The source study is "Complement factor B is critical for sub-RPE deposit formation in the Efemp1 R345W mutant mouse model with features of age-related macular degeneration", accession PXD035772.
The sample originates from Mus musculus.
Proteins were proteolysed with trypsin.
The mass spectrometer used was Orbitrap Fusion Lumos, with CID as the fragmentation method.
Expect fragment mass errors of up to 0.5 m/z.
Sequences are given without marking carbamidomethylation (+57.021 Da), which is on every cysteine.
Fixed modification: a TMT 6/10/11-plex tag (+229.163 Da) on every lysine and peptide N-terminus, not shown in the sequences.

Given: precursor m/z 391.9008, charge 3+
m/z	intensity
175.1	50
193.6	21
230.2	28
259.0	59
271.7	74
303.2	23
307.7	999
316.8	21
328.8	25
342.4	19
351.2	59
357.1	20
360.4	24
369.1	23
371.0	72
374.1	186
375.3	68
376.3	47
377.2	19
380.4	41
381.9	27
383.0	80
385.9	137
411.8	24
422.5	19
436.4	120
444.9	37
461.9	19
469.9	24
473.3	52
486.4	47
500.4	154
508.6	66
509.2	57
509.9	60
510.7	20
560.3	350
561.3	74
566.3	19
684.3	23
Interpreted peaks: 175.1 y1 +R | 303.2 y2 +Q | 374.1 y3 +A | 473.3 y4 +V | 560.3 y5 +S | 193.6 b1++ +R | 307.7 b3++ +ID | 351.2 b4++ +S | 436.4 b6++ +VA | 500.4 b7++ +Q | 357.1 y3-NH3 | 684.3 b4-NH3 | 375.3 y3 isotope | 561.3 y5 isotope
Peptide call: RIDSVAQR
ID confidence: 99%
Modified residues: only the fixed ones; Calculated monoisotopic mass: 1172.6829 Da; Cleavages seen: 6 of 7; Protein match: Isoform 2 of Inhibitor of nuclear factor kappa-B kinase-interacting protein (Ikbip, Q9DBZ1-2); Protein positions: 235-242; Organism: Mus musculus; Precursor neutral mass: 1172.681 Da; Residues whose order the peaks leave open: I2-D3